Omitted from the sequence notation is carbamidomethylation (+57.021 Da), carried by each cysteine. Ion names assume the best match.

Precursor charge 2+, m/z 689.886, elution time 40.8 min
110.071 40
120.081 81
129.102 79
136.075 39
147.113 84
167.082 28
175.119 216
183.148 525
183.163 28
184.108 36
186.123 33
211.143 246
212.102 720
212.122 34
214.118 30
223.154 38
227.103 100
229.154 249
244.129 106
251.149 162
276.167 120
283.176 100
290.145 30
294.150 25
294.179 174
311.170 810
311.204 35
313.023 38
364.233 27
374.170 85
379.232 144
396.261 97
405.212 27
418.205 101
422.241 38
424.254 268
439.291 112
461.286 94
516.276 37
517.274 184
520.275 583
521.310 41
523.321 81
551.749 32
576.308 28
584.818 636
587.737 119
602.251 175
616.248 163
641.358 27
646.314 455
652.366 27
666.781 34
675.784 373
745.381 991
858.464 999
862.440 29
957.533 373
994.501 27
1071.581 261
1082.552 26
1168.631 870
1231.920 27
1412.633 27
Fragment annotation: 175.119 y1 | 290.145 y2 | 418.205 y3 | 517.274 y4 | 646.314 y5 | 745.381 y6 | 858.464 y7 | 957.533 y8 | 1071.581 y9 | 1168.631 y10 | 584.818 y10(2+) | 641.358 y11(2+) | 211.143 b2 | 422.241 b4 | 521.310 b5 | 576.308 y10-17(2+) | 405.212 b4-17 | 183.148 a2 | 184.108 int PN-28 | 186.123 int NV-28 | 212.102 int PN | 214.118 int NV | 311.170 int PNV | 424.254 int LPNV | 523.321 int PNVIV | 652.366 int PNVIVE
Candidates: {"PLPNVIVEVQDR": "99%"}
Modifications: none; Formula: C61H103N17O19; Matched intensity: 68%; Cleavages seen: 11 of 11; Protein's organism: Homo sapiens; Residues whose order the peaks leave open: none

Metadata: The sample is from Homo sapiens. MS2 fragmentation method: HCD.